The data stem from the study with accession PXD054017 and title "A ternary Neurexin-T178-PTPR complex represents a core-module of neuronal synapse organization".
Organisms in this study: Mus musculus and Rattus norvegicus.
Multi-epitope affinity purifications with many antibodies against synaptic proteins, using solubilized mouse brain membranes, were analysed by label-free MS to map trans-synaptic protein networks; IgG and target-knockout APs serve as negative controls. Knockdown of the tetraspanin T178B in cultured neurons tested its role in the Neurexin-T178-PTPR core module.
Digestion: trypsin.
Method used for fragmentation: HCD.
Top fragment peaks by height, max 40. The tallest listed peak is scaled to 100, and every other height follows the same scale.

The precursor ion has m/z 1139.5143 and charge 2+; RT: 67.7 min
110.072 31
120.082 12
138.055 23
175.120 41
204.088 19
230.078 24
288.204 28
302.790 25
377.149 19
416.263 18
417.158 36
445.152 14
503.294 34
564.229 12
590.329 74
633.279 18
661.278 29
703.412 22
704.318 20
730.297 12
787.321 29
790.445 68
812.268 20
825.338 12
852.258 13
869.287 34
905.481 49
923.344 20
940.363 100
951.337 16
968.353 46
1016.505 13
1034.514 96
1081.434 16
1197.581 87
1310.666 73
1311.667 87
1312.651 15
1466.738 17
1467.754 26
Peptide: DNFFHC(+47.98)GVLYEDSLSSQIR
Reliability: 90%
Lower-ranked matches: none
Elemental formula: C98H144N26O35S
Calculated mass: 2277.0008 Da
Error: +5.8 ppm
Share of listed intensity explained: 83%
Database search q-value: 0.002
Precursor neutral mass: 2277.014 Da
Order taken from the database: D1-N2, F4-H5
Fragment matches: 940.363 -> a8, 1034.514 -> y9, 1197.581 -> y10, 1311.667 -> y11 iso1, 590.329 -> y5, 1310.666 -> y11, 790.445 -> y7, 905.481 -> y8, 968.353 -> b8, 175.120 -> y1, 503.294 -> y4, 869.287 -> b7, 110.072 -> immonium H, 661.278 -> b5, 288.204 -> y2, 1467.754 -> y13 iso1, 230.078 -> b2, 703.412 -> y6, 812.268 -> b6, 377.149 -> b3, 633.279 -> a5, 416.263 -> y3, 1466.738 -> y13, 1081.434 -> b9, 951.337 -> b8-NH3, 445.152 -> int HC(+47.98)GV, 1016.505 -> y9-H2O, 852.258 -> b7-NH3, 120.082 -> immonium F